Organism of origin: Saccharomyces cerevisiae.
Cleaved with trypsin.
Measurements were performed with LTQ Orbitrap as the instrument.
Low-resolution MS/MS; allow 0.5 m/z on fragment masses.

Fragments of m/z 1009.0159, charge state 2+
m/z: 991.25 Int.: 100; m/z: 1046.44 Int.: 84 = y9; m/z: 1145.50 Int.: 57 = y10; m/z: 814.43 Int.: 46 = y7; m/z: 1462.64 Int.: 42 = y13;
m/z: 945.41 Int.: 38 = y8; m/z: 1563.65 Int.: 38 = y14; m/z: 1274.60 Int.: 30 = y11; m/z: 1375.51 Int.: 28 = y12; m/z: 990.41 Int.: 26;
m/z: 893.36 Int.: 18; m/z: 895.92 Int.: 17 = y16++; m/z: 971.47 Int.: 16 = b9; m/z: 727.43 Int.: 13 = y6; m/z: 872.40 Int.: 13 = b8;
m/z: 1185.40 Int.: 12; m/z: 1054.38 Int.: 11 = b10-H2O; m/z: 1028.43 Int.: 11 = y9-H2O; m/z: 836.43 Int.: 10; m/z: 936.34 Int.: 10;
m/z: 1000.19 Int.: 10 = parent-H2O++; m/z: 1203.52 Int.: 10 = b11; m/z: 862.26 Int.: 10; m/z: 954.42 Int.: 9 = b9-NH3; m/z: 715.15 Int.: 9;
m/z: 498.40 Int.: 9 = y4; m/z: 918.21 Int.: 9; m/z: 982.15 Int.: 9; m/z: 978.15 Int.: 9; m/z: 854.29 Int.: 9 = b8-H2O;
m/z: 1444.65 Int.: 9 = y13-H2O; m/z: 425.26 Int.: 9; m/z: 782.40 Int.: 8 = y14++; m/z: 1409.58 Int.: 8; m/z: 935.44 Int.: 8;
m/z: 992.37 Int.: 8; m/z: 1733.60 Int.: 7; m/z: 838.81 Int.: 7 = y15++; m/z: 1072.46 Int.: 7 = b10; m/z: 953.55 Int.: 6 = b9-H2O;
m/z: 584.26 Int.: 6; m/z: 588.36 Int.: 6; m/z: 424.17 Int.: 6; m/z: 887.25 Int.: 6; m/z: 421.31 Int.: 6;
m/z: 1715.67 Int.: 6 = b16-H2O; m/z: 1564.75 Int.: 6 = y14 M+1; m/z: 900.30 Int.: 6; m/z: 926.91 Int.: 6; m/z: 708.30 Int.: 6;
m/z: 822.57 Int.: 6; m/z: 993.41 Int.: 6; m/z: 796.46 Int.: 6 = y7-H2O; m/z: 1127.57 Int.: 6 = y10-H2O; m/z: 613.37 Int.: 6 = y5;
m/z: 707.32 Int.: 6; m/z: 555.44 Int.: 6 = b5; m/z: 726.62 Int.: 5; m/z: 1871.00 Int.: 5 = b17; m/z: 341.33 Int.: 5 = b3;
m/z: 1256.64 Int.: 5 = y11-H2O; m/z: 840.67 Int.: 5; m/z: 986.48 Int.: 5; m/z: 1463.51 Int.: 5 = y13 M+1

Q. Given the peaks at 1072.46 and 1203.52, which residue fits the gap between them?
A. The difference is 131.06, which corresponds to methionine (M), residue mass 131.04.

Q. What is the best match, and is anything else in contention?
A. IINLTSTEVTMSNDTIHK (near certain)

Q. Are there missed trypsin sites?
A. No.

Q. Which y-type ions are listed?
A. y4, y5, y6, y7, y8, y9, y10, y11, y12, y13, y14, y15 and y16.